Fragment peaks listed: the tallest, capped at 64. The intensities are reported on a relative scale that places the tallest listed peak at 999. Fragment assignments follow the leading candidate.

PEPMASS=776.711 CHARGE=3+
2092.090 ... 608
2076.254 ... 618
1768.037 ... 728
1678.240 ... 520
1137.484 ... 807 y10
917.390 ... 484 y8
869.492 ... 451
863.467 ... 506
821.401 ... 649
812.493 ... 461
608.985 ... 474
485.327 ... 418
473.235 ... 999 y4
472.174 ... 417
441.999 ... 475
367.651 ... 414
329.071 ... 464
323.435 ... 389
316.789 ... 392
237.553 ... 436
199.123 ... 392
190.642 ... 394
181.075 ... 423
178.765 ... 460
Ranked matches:
#1 FSISAVRDLTTGYDSNQPDNK, probability 0.60
Neutral mass: 2327.111 Da

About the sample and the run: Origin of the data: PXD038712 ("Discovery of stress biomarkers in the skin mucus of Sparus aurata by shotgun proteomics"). Species of origin: Sparus aurata. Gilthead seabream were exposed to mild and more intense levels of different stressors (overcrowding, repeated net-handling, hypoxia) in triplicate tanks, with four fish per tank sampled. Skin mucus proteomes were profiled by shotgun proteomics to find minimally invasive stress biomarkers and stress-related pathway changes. The sample: material: skin mucus; treatment: hypoxia. Digestion enzyme: trypsin. The spectra were recorded on Q Exactive.